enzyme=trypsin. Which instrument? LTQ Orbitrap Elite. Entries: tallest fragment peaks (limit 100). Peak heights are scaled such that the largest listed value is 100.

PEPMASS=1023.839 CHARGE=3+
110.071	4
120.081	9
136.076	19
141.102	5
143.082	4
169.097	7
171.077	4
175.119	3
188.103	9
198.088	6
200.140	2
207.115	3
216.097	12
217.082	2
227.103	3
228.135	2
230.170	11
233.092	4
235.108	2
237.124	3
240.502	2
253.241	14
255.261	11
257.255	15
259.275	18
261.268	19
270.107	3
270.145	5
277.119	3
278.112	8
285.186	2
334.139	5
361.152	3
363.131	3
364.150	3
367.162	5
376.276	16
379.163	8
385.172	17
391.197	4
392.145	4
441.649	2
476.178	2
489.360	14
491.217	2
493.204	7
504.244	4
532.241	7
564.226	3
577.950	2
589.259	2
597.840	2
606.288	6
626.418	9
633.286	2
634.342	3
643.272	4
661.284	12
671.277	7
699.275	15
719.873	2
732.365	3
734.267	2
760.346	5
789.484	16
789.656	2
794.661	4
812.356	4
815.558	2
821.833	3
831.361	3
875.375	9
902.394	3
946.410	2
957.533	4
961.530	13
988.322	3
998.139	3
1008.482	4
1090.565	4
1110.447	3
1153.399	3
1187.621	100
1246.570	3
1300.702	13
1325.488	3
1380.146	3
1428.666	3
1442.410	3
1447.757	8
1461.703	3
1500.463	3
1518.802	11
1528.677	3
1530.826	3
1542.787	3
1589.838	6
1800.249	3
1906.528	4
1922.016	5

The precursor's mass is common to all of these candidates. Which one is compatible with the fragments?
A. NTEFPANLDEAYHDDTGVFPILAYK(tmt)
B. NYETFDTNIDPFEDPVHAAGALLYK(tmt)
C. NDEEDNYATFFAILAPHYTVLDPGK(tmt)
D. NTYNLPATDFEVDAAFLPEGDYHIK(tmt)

Selected: D, NTYNLPATDFEVDAAFLPEGDYHIK(tmt).

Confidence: 0.99
Annotation: 376.276 -> y1, 489.360 -> y2, 626.418 -> y3, 789.484 -> y4, 961.530 -> y6, 1090.565 -> y7, 1187.621 -> y8, 1300.702 -> y9, 1447.757 -> y10, 1518.802 -> y11, 1589.838 -> y12, 216.097 -> b2, 379.163 -> b3, 493.204 -> b4, 606.288 -> b5, 198.088 -> b2-18, 361.152 -> b3-18, 476.178 -> b4-17, 589.259 -> b5-17, 188.103 -> a2, 141.102 -> int. PA-28, 143.082 -> int. AA, 169.097 -> int. PA, 200.140 -> int. NL-28, 217.082 -> int. TD, 227.103 -> int. PE, 228.135 -> int. NL, 270.145 -> int. PAT, 277.119 -> int. FE, 278.112 -> int. YN, 364.150 -> int. TDF, 385.172 -> int. PATD, 391.197 -> int. YNL, 392.145 -> int. DFE, 491.217 -> int. DFEV, 532.241 -> int. PATDF, 661.284 -> int. PATDFE, 699.275 -> int. PEGDYH, 110.071 -> immonium H, 120.081 -> immonium F, 136.076 -> immonium Y, 230.170 -> tag ion